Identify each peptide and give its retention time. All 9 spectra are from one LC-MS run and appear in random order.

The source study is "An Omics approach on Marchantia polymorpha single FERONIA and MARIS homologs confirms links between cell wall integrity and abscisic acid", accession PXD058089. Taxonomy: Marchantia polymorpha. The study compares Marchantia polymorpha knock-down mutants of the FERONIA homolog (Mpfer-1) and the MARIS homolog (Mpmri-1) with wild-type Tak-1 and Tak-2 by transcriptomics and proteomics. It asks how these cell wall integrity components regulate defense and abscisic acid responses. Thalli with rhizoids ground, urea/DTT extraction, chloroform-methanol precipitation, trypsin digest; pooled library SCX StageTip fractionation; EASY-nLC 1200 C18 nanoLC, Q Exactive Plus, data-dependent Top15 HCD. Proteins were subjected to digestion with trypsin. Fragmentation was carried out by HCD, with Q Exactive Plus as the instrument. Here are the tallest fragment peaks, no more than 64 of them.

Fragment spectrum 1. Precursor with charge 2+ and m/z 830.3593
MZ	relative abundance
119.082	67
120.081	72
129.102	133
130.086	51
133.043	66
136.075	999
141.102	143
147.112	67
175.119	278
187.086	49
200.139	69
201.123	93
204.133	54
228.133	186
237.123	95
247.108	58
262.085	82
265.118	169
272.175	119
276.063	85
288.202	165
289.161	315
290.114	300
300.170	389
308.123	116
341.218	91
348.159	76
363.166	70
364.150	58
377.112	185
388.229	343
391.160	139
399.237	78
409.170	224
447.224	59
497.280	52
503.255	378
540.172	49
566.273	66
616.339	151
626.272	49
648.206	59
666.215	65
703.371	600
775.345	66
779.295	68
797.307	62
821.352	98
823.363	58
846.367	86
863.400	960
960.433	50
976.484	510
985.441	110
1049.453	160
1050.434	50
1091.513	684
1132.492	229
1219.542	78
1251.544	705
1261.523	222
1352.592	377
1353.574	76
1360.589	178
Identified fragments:
175.119 → y1+ +R
289.161 → y2+ +N
388.229 → y3+ +V
503.255 → y4+ +D
616.339 → y5+ +L
703.371 → y6+ +S
863.400 → y7+ +C(cam)
976.484 → y8+ +L
1091.513 → y9+ +D
1251.544 → y10+ +C(cam)
626.272 → y10++
1352.592 → y11+ +T
308.123 → b3+ +GSY
409.170 → b4+ +T
797.307 → b7+ +C(cam)DL
846.367 → y7-NH3+
290.114 → b3-H2O+
391.160 → b4-H2O+
666.215 → b6-H2O+
779.295 → b7-H2O+
821.352 → parent-H2O++
201.123 → internal SL
237.123 → internal YT-CO
247.108 → internal YT-H2O
262.085 → internal TC(cam)
265.118 → internal YT
276.063 → internal C(cam)D
377.112 → internal TC(cam)D
540.172 → internal YTC(cam)D
133.043 → imm(C(cam))
136.075 → imm(Y)
Interpretation: GSYTC(cam)DLC(cam)SLDVNR (99%)
Eluted at 69.4 min

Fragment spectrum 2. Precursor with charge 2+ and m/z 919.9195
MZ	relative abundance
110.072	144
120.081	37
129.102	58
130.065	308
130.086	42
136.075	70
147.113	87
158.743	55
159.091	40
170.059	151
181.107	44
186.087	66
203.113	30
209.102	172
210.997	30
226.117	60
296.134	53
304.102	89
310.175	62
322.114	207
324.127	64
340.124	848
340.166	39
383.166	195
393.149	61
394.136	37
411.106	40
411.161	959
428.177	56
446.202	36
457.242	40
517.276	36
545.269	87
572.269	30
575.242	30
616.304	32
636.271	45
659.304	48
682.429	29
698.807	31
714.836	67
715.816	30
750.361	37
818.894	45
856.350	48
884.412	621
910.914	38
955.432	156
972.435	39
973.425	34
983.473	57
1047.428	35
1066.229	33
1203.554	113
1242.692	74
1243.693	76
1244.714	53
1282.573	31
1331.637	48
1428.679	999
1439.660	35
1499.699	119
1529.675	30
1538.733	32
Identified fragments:
147.113 → y1+ +K
310.175 → y2+ +Y
457.242 → y3+ +F
572.269 → y4+ +D
659.304 → y5+ +S
884.412 → y7+ +PQ
983.473 → y8+ +V
1203.554 → y10+ +GY
1331.637 → y12+ +GA
1428.679 → y13+ +P
714.836 → y13++
1499.699 → y14+ +A
750.361 → y14++
818.894 → y15++ +H
340.124 → b3+ +DSH
411.161 → b4+ +A
636.271 → b7+ +PGA
856.350 → b9+ +GY
955.432 → b10+ +V
1529.675 → b15+
129.102 → y1-H2O+
130.086 → y1-NH3+
322.114 → b3-H2O+
393.149 → b4-H2O+
383.166 → a4+
910.914 → parent-H2O++
181.107 → internal HA-CO
186.087 → internal GAG
209.102 → internal HA
226.117 → internal PQ
296.134 → internal SHA
428.177 → internal PQSD
446.202 → internal PGAGY
545.269 → internal PGAGYV
575.242 → internal PQSDF
110.072 → imm(H)
120.081 → imm(F)
136.075 → imm(Y)
Interpretation: DSHAPGAGYVPQSDFYK (99%)
Eluted at 64.5 min

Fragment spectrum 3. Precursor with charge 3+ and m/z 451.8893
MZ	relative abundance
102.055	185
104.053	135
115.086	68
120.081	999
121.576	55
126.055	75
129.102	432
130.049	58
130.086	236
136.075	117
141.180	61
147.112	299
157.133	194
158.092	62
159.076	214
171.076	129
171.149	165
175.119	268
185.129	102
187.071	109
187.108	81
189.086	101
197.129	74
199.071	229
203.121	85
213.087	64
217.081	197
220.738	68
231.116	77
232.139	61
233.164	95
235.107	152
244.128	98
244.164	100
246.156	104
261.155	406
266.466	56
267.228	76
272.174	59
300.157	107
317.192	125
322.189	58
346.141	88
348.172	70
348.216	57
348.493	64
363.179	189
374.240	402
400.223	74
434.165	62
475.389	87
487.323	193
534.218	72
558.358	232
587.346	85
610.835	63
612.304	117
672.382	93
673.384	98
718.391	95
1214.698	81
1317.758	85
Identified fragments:
147.112 → y1+ +K
261.155 → y2+ +N
374.240 → y3+ +L
487.323 → y4+ +L
244.164 → y4++
558.358 → y5+ +A
673.384 → y6+ +D
217.081 → b2+ +ES
129.102 → y1-H2O+
130.086 → y1-NH3+
244.128 → y2-NH3+
199.071 → b2-H2O+
346.141 → b3-H2O+
102.055 → a1+
189.086 → a2+
157.133 → internal AL-CO
159.076 → internal DA-CO
185.129 → internal AL
187.071 → internal DA
235.107 → internal SF
300.157 → internal DAL
120.081 → imm(F)
Interpretation: ESFSETDALLNK (99%)
Eluted at 65.8 min

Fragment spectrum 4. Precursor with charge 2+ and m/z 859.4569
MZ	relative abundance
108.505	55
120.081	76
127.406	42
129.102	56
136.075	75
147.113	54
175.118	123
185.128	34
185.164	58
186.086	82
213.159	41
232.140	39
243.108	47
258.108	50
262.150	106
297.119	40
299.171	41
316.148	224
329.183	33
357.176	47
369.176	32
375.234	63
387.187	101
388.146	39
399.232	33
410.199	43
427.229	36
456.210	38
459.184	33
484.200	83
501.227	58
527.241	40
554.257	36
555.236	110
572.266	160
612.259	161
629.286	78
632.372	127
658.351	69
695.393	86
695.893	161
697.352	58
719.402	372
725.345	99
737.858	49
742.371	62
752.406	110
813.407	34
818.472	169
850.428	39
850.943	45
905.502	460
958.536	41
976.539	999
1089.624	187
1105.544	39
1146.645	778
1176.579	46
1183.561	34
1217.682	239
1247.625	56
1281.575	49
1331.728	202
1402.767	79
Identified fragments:
175.118 → y1+ +R
262.150 → y2+ +S
375.234 → y3+ +I
632.372 → y6+ +GSI
719.402 → y7+ +S
818.472 → y8+ +V
905.502 → y9+ +S
976.539 → y10+ +A
1089.624 → y11+ +I
1146.645 → y12+ +G
1217.682 → y13+ +A
1331.728 → y14+ +N
1402.767 → y15+ +A
316.148 → b3+ +SDI
387.187 → b4+ +A
501.227 → b5+ +N
572.266 → b6+ +A
629.286 → b7+ +G
742.371 → b8+ +I
813.407 → b9+ +A
958.536 → y10-H2O+
369.176 → b4-H2O+
484.200 → b5-NH3+
554.257 → b6-H2O+
555.236 → b6-NH3+
612.259 → b7-NH3+
725.345 → b8-NH3+
850.943 → parent-NH3++
185.128 → internal IA
186.086 → internal AN
243.108 → internal NAG
299.171 → internal IAN
329.183 → internal GIAS
Interpretation: SDIANAGIASVSGSIISR (99%)
Eluted at 79.6 min

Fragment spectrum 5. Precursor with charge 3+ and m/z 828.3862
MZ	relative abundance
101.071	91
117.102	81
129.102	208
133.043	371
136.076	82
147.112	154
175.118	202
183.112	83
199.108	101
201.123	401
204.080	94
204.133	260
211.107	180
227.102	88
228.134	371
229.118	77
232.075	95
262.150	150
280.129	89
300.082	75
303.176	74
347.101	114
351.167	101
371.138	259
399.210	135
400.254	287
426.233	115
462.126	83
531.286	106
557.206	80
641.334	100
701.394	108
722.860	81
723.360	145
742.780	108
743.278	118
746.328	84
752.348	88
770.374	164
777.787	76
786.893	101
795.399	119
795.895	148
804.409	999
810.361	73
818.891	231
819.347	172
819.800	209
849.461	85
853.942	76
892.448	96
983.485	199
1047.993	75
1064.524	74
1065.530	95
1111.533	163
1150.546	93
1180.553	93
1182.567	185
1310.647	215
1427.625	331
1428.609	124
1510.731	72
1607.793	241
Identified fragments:
175.118 → y1+ +R
262.150 → y2+ +S
399.210 → y3+ +H
641.334 → y5+ +EL
770.374 → y6+ +E
983.485 → y8+ +NV
1111.533 → y9+ +Q
1182.567 → y10+ +A
1310.647 → y11+ +Q
1510.731 → y13+ +TV
1607.793 → y14+ +P
804.409 → y14++
853.942 → y15++ +V
1047.993 → y19++
752.348 → y20+++ +C(cam)
229.118 → b2+ +EV
795.399 → y14-H2O++
795.895 → y14-NH3++
211.107 → b2-H2O+
371.138 → b3-H2O+
557.206 → b5-H2O+
201.123 → a2+
199.108 → internal PT
204.080 → internal C(cam)A-CO
228.134 → internal VQ
232.075 → internal C(cam)A
347.101 → internal C(cam)AD
426.233 → internal PTVQ
462.126 → internal C(cam)ADD
101.071 → imm(Q)
133.043 → imm(C(cam))
Interpretation: EVC(cam)ADDSVPTVQAQNVEELHSR (99%)
Eluted at 64.9 min

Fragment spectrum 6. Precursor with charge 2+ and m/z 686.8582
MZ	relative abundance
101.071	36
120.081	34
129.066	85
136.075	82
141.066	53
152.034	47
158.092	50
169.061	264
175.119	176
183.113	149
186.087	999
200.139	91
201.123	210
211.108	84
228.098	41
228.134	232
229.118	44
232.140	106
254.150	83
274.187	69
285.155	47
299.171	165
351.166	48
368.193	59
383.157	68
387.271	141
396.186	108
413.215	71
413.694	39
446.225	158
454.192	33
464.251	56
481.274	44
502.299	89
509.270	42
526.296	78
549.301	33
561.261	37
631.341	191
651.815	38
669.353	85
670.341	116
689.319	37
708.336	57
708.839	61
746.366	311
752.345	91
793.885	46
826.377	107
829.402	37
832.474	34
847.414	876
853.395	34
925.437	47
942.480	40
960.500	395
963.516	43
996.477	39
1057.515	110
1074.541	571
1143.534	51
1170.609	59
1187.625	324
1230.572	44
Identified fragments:
175.119 → y1+ +R
274.187 → y2+ +V
387.271 → y3+ +I
502.299 → y4+ +D
631.341 → y5+ +E
746.366 → y6+ +D
847.414 → y7+ +T
960.500 → y8+ +L
1074.541 → y9+ +N
1187.625 → y10+ +L
186.087 → b2+ +GQ
299.171 → b3+ +L
413.215 → b4+ +N
526.296 → b5+ +L
829.402 → y7-H2O+
942.480 → y8-H2O+
1057.515 → y9-NH3+
1170.609 → y10-NH3+
169.061 → b2-NH3+
396.186 → b4-NH3+
509.270 → b5-NH3+
158.092 → a2+
200.139 → internal LN-CO
201.123 → internal DI-CO
228.134 → internal LN
229.118 → internal DI
101.071 → imm(Q)
Interpretation: GQLNLTDEDIVR (99%)
Eluted at 70.4 min

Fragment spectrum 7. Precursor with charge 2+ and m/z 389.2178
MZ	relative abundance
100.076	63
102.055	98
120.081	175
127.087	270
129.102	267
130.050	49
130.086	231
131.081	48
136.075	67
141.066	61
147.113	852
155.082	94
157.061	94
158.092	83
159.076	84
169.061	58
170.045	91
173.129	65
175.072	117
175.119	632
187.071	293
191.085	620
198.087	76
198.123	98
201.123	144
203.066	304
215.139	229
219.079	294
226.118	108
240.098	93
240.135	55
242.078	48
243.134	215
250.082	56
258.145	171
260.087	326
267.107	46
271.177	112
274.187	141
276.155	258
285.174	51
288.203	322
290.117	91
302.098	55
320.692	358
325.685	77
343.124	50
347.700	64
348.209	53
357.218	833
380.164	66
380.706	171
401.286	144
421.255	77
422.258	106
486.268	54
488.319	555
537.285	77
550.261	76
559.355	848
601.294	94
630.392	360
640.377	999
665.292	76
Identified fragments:
175.119 → y1+ +R
288.203 → y2+ +L
401.286 → y3+ +L
488.319 → y4+ +S
559.355 → y5+ +A
630.392 → y6+ +A
219.079 → b2+ +M(ox)A
290.117 → b3+ +A
158.092 → y1-NH3+
271.177 → y2-NH3+
155.082 → b2-CH4SO+
226.118 → b3-CH4SO+
191.085 → a2+
357.218 → parent-CH4SO++
380.706 → parent-NH3++
Interpretation: M(ox)AASLLR (99%)
Eluted at 28.4 min

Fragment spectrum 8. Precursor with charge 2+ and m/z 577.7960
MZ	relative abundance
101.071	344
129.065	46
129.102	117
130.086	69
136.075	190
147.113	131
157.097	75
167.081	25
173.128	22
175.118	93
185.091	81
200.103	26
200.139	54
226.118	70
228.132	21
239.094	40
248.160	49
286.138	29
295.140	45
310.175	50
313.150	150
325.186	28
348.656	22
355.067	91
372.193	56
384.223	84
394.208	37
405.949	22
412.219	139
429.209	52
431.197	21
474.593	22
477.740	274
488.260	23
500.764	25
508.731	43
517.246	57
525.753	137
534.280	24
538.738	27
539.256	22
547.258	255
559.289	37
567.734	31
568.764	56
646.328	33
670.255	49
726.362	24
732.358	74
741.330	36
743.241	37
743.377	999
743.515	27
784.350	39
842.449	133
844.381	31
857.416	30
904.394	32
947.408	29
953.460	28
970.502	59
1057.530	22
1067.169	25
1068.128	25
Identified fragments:
175.118 → y1+ +R
559.289 → y5+
646.328 → y6+ +S
743.377 → y7+ +P
372.193 → y7++
842.449 → y8+ +V
970.502 → y9+ +Q
534.280 → y10++ +P
185.091 → b2+ +SP
313.150 → b3+ +Q
412.219 → b4+ +V
167.081 → b2-H2O+
295.140 → b3-H2O+
394.208 → b4-H2O+
157.097 → a2+
384.223 → a4+
325.186 → internal PQV
101.071 → imm(Q)
Interpretation: SPQVPSNAQAR (90%)
Eluted at 23.6 min

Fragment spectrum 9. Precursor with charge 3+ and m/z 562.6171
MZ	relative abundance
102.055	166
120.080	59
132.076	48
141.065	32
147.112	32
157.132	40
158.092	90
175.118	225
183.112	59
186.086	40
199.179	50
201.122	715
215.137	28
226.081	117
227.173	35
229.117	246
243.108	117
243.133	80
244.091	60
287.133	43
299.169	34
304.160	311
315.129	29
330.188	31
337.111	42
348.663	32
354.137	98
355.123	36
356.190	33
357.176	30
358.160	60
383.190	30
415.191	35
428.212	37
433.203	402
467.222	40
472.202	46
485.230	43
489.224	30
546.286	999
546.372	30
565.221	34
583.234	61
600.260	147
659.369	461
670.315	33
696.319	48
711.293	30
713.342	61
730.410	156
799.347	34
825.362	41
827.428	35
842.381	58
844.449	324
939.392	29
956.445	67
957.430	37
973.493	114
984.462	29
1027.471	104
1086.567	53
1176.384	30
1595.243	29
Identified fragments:
175.118 → y1+ +R
304.160 → y2+ +E
433.203 → y3+ +E
546.286 → y4+ +L
659.369 → y5+ +L
330.188 → y5++
730.410 → y6+ +A
844.449 → y7+ +N
973.493 → y8+ +E
1086.567 → y9+ +L
229.117 → b2+ +DL
358.160 → b3+ +E
472.202 → b4+ +N
600.260 → b5+ +Q
713.342 → b6+ +L
842.381 → b7+ +E
1027.471 → b9+ +NA
158.092 → y1-NH3+
287.133 → y2-NH3+
415.191 → y3-H2O+
827.428 → y7-NH3+
583.234 → b5-NH3+
696.319 → b6-NH3+
825.362 → b7-NH3+
201.122 → a2+
186.086 → internal NA
199.179 → internal LL-CO
215.137 → internal LE-CO
226.081 → internal EN-H2O
227.173 → internal LL
243.108 → internal NQ
243.133 → internal LE
244.091 → internal EN
299.169 → internal NAL
315.129 → internal ENA
356.190 → internal NQL
357.176 → internal LEN
428.212 → internal LENA
485.230 → internal LENQ
102.055 → imm(E)
Interpretation: DLENQLENALLEER (99%)
Eluted at 90.9 min